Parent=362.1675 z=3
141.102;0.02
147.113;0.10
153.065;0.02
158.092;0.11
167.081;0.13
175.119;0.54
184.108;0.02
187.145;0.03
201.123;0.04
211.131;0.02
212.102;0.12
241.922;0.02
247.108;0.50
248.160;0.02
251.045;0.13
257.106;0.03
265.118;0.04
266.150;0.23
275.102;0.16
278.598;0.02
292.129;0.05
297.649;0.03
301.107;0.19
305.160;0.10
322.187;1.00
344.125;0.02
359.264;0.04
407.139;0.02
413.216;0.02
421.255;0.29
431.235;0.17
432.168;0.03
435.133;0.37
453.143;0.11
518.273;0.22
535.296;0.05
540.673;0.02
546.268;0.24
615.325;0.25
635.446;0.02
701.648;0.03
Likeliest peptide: EYC[Carbamidomethyl]PNVFR - 99%
Molecular formula: C48H69N13O14S | Calculated mass: 1083.4808 Da | Matched intensity: 61% | Protein match: 1-phosphatidylinositol-5-phosphate 4-kinase (ppk-2, Q9BL73) | Position in protein: 86-93 | Protein's organism: Caenorhabditis elegans | Residues the ladder does not order: E1-C3
Explained peaks:
141.102;0.02 (unassigned)
147.113;0.10 (unassigned)
153.065;0.02 (unassigned)
158.092;0.11 (y1-NH3)
167.081;0.13 (unassigned)
175.119;0.54 (y1)
184.108;0.02 (int(PN-CO))
187.145;0.03 (unassigned)
201.123;0.04 (unassigned)
211.131;0.02 (y3^2)
212.102;0.12 (int(PN))
241.922;0.02 (unassigned)
247.108;0.50 (unassigned)
248.160;0.02 (unassigned)
251.045;0.13 (unassigned)
257.106;0.03 (unassigned)
265.118;0.04 (a2)
266.150;0.23 (unassigned)
275.102;0.16 (b2-H2O)
278.598;0.02 (unassigned)
292.129;0.05 (unassigned)
297.649;0.03 (unassigned)
301.107;0.19 (unassigned)
305.160;0.10 (y2-NH3)
322.187;1.00 (y2)
344.125;0.02 (unassigned)
359.264;0.04 (unassigned)
407.139;0.02 (unassigned)
413.216;0.02 (unassigned)
421.255;0.29 (y3)
431.235;0.17 (unassigned)
432.168;0.03 (unassigned)
435.133;0.37 (b3-H2O)
453.143;0.11 (b3)
518.273;0.22 (y4-NH3)
535.296;0.05 (y4)
540.673;0.02 (unassigned)
546.268;0.24 (unassigned)
615.325;0.25 (y5-NH3)
635.446;0.02 (unassigned)
701.648;0.03 (unassigned)

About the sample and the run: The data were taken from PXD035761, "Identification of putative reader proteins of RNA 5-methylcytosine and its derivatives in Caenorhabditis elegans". The sample derives from Caenorhabditis elegans. Proteins were proteolysed with trypsin. Acquired on Q Exactive. Multiply charged fragments may be listed at their singly charged m/z, since the data were charge-deconvoluted.